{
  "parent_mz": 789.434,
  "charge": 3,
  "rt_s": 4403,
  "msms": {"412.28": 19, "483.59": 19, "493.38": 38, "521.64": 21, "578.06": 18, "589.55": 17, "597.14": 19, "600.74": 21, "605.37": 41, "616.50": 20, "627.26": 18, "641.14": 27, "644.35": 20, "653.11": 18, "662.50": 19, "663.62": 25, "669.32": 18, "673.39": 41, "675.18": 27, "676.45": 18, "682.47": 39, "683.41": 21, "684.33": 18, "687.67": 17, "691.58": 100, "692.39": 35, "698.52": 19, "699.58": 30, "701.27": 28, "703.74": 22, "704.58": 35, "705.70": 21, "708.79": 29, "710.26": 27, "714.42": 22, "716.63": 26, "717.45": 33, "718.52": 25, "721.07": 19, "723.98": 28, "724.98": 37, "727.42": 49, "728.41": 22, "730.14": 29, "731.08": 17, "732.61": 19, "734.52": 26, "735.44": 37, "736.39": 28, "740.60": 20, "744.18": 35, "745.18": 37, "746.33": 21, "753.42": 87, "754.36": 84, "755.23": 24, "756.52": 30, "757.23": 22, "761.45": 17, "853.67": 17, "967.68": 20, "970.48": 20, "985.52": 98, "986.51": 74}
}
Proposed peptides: {"(+57.02)-EIDGGLQTVALNLPAIVTTDLR": "doubtful, 30%", "EID(+57.02)GGLQTVALNLPAIVTTDLR": "doubtful, 5%"}
Positional isomers that this scan does not fully resolve.
Peak annotations for the leading candidate: y5 605.37 | y6 +V 704.58 | y9 +PAI 985.52 | y9++ 493.38 | y12++ +LNL 663.62 | b9 970.48 | b11++ +AL 578.06 | b13++ +NL 691.58 | b13-H2O++ 682.47 | y9 isotope 986.51

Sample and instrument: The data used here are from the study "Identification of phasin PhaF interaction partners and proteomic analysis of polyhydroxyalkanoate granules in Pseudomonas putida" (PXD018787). The sample under study is from Pseudomonas putida KT2440. Sample conditions: strain: KT2440; material: PHA granules; medium: M63 nitrogen-limited minimal medium with 15 mM sodium octanoate; time: 24 hours; extract: sucrose gradient granule isolation. The proteins had been digested by trypsin. The instrument was LTQ Orbitrap Velos, and the fragmentation method was CID. Low-resolution MS/MS; allow 0.5 m/z on fragment masses.